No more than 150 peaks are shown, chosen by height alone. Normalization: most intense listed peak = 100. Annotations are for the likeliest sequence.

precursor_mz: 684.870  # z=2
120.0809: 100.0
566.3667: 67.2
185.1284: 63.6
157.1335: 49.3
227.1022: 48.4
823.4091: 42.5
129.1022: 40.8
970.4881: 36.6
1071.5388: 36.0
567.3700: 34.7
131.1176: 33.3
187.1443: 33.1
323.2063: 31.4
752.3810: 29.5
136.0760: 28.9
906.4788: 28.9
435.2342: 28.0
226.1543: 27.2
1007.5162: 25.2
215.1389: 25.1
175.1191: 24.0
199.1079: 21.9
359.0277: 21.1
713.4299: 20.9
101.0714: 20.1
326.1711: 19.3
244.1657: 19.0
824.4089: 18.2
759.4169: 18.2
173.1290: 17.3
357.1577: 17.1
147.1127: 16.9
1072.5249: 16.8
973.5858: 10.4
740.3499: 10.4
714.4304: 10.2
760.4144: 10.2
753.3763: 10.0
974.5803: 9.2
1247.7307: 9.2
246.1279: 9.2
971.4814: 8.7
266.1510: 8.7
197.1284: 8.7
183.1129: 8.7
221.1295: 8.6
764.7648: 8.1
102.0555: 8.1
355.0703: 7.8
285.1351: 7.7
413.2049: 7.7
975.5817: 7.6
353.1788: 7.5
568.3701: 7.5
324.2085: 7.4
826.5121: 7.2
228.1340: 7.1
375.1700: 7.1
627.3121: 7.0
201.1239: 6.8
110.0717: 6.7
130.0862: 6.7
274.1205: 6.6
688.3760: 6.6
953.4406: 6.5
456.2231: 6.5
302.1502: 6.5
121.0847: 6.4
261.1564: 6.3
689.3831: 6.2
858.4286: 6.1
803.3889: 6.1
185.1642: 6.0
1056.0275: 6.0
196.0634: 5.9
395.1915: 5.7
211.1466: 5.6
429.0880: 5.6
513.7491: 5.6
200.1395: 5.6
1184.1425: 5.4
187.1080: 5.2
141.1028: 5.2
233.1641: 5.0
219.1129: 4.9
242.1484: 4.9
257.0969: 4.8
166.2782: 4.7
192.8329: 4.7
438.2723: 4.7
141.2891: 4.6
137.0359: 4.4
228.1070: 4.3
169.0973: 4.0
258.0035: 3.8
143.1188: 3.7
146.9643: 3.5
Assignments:
120.0809  imm. F
121.0847  imm. F iso1
136.0760  imm. Y
157.1335  a(2)
175.1191  y(1)
185.1284  b(2)
435.2342  y(3)
688.3760  y(6)-64
752.3810  y(6)
759.4169  y(7)-64
760.4144  y(7)-64 iso1
823.4091  y(7)
824.4089  y(7) iso1
906.4788  y(8)-64
953.4406  y(8)-17
970.4881  y(8)
1071.5388  y(9)
Proposed sequence: ALITFAGM[+15.9949]IPYR
Estimated confidence: near certain, 99%
Modified residues: oxidation on M8; Calculated mass: 1367.7271 Da; Share of listed intensity explained: 36%; Bonds covered: 7 of 11; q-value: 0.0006; Protein: Nuclear pore complex protein Nup93 (Nup93, Q8BJ71); Residues whose order the peaks leave open: A1-L2, G7-I9, P10-Y11

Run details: The specimen is from Mus musculus. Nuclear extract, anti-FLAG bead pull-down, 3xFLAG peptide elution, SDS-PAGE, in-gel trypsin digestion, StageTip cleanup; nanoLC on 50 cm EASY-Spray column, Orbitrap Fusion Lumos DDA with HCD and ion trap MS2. Experimental condition: strain: E14 embryonic stem cells; material: nuclear extract; genotype: endogenous N-terminal FLAG-HA-tagged Kat6b; treatment: FLAG affinity purification, bait KAT6B; extract: anti-FLAG pull-down eluate, in-gel trypsin digest. Digestion protease: trypsin. Spectra from Orbitrap Fusion Lumos, fragmentation method HCD.